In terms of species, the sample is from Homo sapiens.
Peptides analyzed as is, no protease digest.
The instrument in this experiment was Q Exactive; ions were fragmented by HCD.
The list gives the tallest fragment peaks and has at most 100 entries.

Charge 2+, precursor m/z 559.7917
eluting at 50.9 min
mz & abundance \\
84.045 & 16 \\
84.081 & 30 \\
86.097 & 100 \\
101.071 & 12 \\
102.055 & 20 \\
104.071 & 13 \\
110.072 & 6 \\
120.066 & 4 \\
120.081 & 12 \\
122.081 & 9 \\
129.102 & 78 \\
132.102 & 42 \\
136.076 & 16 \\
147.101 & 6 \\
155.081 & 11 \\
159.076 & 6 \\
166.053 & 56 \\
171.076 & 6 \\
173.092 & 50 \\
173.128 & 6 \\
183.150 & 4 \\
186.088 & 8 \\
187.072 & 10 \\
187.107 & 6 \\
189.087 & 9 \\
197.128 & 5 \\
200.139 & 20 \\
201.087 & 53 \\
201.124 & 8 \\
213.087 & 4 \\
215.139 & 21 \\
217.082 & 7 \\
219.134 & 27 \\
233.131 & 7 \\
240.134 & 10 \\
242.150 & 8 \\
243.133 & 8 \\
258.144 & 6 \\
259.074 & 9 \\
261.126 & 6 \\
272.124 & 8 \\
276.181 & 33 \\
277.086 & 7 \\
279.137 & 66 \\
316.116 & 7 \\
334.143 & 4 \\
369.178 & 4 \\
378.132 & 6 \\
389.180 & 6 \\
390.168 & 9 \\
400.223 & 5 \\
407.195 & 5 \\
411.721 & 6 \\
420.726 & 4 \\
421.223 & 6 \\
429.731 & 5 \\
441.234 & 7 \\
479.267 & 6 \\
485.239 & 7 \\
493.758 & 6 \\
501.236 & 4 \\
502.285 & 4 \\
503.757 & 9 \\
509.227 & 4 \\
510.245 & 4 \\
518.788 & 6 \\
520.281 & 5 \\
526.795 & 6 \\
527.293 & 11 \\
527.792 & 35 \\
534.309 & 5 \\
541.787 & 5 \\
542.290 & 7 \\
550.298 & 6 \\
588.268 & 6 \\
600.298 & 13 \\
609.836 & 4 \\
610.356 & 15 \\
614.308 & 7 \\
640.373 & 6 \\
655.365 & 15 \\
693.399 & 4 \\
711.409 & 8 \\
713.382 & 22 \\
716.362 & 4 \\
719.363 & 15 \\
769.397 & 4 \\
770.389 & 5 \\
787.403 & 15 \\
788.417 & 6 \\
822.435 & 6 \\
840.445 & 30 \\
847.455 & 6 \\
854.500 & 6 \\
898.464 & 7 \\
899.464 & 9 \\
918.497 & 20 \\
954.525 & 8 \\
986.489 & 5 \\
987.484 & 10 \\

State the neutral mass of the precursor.
1117.569 Da, from (m/z − 1.00728) × 2.

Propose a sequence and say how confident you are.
{"AEAKPITEM(ox)L": "confident"}

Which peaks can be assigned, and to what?
132.102,y1+
279.137,y2+
509.227,y4+
719.363,y6+
847.455,y7+
918.497,y8+
201.087,b2+
272.124,b3+
400.223,b4+
610.356,b6+
711.409,b7+
840.445,b8+
420.726,b8++
987.484,b9+
215.139,y2-CH4SO+
261.126,y2-H2O+
390.168,y3-H2O+
655.365,y6-CH4SO+
854.500,y8-CH4SO+
240.134,b5-H2O++
693.399,b7-H2O+
822.435,b8-H2O+
411.721,b8-H2O++
485.239,b9-H2O++
173.092,a2+
527.792,prec-CH4SO++
378.132,int(TEM(ox))
441.234,int(PITE)
588.268,int(PITEM(ox))
84.045,imm(E-H2O)
84.081,imm(K-NH3)
86.097,imm(L/I)
102.055,imm(E)

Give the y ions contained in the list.
y1, y2, y4, y6, y7 and y8.

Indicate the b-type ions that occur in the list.
b2, b3, b4, b6, b7, b8 and b9.

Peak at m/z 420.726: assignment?
m/z 420.726 is identified as b8++, representing the first 8 residues (AEAKPITE), charge 2+.

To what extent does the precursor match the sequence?
Calc. m/z 559.7917, error -0.1 ppm.